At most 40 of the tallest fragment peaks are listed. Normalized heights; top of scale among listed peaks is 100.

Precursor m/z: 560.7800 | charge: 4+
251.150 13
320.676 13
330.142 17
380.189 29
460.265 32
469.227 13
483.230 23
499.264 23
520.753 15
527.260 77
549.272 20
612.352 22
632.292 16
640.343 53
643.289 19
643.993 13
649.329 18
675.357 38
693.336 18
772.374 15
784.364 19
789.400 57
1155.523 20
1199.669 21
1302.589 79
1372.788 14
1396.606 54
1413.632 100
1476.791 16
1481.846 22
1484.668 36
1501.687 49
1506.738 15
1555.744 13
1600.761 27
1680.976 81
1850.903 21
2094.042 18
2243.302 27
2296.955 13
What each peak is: 460.265 y3; 675.357 y5; 789.400 y6; 520.753 y8++; 1155.523 y9; 1302.589 y10; 1501.687 y12; 1600.761 y13; 1850.903 y15; 527.260 b4; 640.343 b5; 320.676 b5++; 772.374 y6-NH3; 643.289 y10-NH3++; 1413.632 y11-NH3; 1484.668 y12-NH3; 499.264 a4; 612.352 a5; 251.150 internal-IH; 330.142 internal-NSQ; 380.189 internal-EIH
Top hit: FEIHIVAQFDNHNSQVWR
ID confidence: almost certain
Alternatives: n/a
Modifications: none
Elemental formula: C102H146N30O28
Bond coverage: 10 of 17
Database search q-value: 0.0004
Protein: Nucleoporin SEH1 (Seh1l, Q8R2U0)

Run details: The specimen is from Mus musculus. The proteins had been digested by trypsin. MS instrument: timsTOF Pro. These are deconvoluted peaks, so an ion of higher charge, the precursor included, can appear at its 1+ m/z.